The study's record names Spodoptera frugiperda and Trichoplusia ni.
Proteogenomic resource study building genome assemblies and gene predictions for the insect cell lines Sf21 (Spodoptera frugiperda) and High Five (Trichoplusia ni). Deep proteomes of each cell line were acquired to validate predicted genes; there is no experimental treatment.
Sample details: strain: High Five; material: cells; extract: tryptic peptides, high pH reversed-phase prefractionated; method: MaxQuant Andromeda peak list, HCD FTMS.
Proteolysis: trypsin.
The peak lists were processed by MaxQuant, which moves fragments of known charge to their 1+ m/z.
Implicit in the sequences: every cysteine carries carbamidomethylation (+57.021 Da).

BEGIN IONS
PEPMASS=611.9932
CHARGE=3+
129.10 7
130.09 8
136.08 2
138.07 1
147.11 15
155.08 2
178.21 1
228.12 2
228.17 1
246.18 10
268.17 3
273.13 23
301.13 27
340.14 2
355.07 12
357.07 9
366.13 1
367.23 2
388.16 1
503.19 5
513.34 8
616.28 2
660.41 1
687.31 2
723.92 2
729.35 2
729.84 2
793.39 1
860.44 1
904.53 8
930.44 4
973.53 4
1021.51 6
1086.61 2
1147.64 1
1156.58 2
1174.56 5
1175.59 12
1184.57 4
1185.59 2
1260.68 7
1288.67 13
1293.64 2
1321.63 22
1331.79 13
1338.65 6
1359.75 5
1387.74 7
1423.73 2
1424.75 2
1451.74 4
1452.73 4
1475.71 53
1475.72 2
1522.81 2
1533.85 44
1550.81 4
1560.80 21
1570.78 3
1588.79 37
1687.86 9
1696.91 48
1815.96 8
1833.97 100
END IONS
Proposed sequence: HYSDLASRPFFPGLVK
P(correct): 0.99
PTMs: none
Calculated monoisotopic mass: 1832.9574 Da
Mass error: +0.2 ppm
Intensity explained: 79%
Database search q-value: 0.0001
From protein: Nucleoside diphosphate kinase (LOC113492544, A0A7E5VC21)
Species: Trichoplusia ni
Order not fixed by the main ion series: S7-R8, P9-F10, P12-G13
Peaks accounted for:
* 147.11 = y(1)
* 246.18 = y(2)
* 513.34 = y(5)
* 660.41 = y(6)
* 904.53 = y(8)
* 1331.79 = y(12)
* 723.92 = y(13)^2
* 1533.85 = y(14)
* 1696.91 = y(15)
* 301.13 = b(2)
* 388.16 = b(3)
* 503.19 = b(4)
* 616.28 = b(5)
* 687.31 = b(6)
* 930.44 = b(8)
* 1174.56 = b(10)
* 1321.63 = b(11)
* 1475.71 = b(13)
* 1588.79 = b(14)
* 1687.86 = b(15)
* 129.10 = y(1)-18
* 130.09 = y(1)-17
* 228.17 = y(2)-18
* 729.35 = b(13)-18^2
* 729.84 = b(13)-17^2
* 1570.78 = b(14)-18
* 273.13 = a(2)
* 1293.64 = a(11)
* 1560.80 = a(14)
* 1833.97 = p
* 155.08 = int PG
* 268.17 = int PGL
* 366.13 = int YSD
* 367.23 = int PGLV
* 136.08 = imm(Y)